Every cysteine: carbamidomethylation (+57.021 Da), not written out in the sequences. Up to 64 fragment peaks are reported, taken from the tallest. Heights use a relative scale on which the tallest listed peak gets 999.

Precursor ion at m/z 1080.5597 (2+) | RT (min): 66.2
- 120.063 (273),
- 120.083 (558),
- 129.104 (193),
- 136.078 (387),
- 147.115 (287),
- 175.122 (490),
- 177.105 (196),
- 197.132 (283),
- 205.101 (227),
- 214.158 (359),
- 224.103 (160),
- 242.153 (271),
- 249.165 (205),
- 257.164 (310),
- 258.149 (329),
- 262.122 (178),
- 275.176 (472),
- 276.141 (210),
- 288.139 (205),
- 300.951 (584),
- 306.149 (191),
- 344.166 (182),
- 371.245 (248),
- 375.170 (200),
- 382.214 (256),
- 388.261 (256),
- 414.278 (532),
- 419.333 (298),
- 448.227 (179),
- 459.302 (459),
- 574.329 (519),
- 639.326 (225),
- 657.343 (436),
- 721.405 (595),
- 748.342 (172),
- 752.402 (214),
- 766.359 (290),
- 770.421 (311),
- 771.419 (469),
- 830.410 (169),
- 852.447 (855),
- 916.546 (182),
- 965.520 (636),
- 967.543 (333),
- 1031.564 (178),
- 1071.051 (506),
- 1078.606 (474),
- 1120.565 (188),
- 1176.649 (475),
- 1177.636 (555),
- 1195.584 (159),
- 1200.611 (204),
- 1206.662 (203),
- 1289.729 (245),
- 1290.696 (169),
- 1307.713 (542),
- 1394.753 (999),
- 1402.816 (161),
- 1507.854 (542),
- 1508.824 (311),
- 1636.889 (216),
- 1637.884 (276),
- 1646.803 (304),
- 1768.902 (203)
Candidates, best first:
  GFTSMELSTQLLMFDAIQK (near certain)
Calculated monoisotopic mass: 2159.0643 Da
Share of listed intensity explained: 51%
Protein match: Glutathione biosynthesis bifunctional protein GshAB (gshAB, A0AAW9KDN7)
Protein positions: 427-445
Organism: Carnobacterium maltaromaticum
Explained peaks:
1394.753	y12
852.447	y7
965.520	y8
721.405	y6
120.083	immonium F
1307.713	y11
1507.854	y13
574.329	y5
1078.606	y9
275.176	y2
459.302	y4
258.149	y2-NH3
257.164	y2-H2O
766.359	b7
147.115	y1
1637.884	y14+i
388.261	y3
1289.729	y11-H2O
205.101	b2
1636.889	y14
288.139	b3-H2O
1206.662	y10
375.170	b4-H2O
177.105	a2
129.104	y1-H2O
306.149	b3
748.342	b7-H2O
1290.696	y11-NH3
1195.584	b11

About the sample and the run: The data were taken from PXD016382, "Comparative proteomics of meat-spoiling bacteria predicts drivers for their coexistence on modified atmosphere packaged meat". Conditions of this sample: material: bacterial cells; medium: meat simulation medium; time: exponential growth phase. Cleavage enzyme: trypsin. Acquisition: HCD on Q Exactive HF-X.